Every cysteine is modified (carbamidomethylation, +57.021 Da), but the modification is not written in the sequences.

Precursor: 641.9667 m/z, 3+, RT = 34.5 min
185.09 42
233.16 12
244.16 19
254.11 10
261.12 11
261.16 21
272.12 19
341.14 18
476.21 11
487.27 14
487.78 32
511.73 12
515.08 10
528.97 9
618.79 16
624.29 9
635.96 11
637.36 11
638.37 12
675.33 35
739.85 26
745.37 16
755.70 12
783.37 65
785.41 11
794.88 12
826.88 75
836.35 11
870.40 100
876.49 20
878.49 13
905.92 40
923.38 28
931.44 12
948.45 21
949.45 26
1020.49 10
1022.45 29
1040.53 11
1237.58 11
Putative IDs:
1. [Acetyl]-AASSSEISEM[Oxidation]KGVEESPK	confident, 99%
Modifications: acetylation on the N-terminus and oxidation on M10
Chemical formula: C78H130N20O34S
Monoisotopic mass: 1922.8779 Da
Precursor error: +0.2 ppm
Cleavages seen: 10 of 17
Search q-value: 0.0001
Precursor neutral mass: 1922.878 Da
Order not fixed by the main ion series: S8-E9, M10-K11, G12-S16, P17-K18
Ion assignments:
y16^2+	870.40
y15^2+	826.88
y14^2+	783.37
b2	185.09
y17^2+	905.92
y12^2+	675.33
y13^2+	739.85
y2	244.16
b3	272.12
b4-H2O	341.14
y7	745.37
y11^2+	618.79
y15-CH4SO^2+	794.88
prec-H2O^3+	635.96
b3-H2O	254.11
y9	1020.49

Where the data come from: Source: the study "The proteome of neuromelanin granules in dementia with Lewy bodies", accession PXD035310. The sample was taken from Homo sapiens. Digested with trypsin. Fragmentation was carried out by HCD, with Orbitrap Fusion Lumos as the instrument.